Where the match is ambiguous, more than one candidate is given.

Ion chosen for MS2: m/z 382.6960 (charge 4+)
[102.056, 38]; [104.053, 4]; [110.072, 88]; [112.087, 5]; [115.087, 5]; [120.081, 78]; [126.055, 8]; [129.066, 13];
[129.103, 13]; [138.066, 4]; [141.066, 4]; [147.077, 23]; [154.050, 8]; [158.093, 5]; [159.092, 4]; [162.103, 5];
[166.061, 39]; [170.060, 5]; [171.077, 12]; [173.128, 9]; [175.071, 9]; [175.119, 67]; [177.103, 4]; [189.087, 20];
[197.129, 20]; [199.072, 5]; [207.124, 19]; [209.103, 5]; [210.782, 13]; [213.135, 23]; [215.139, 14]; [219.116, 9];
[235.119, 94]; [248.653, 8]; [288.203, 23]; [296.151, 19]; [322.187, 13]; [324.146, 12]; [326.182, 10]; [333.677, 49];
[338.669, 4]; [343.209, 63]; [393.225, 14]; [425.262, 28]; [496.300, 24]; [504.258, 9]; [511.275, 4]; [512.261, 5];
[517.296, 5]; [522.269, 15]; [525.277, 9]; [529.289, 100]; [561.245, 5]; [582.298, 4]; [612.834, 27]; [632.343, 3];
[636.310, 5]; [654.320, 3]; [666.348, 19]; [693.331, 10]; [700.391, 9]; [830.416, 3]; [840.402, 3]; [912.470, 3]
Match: SSEGVRPDGFAHIR [99%]
Elemental formula: C65H102N22O21 | Theoretical neutral mass: 1526.7590 Da | Backbone bonds with an ion: 9 of 13 | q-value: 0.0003 | Protein match: Collagen alpha-3(VI) chain (COL6A3, P12111) | Position in protein: 1443-1456 | Protein's organism: Homo sapiens | Neutral mass: 1526.755 Da
Marked peaks: 110.072 [Imm-H], 120.081 [Imm-F], 175.119 [y1], 102.056 [Imm-E], 425.262 [y3], 612.834 [y11++], 496.300 [y4], 147.077 [a2], 213.135 [y3++], 288.203 [y2], 322.187 [y5++], 700.391 [y6], 175.071 [b2], 248.653 [y4++], 112.087 [Imm-R-NH3], 158.093 [y1-NH3], 912.470 [y8]

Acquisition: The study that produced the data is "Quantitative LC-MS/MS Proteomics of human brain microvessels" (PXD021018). The sample under study is from Homo sapiens. Sample details: material: brain microvessels; extract: tryptic peptides (FASP). The proteins had been digested by trypsin. Instrument: Q Exactive HF (fragmentation by HCD).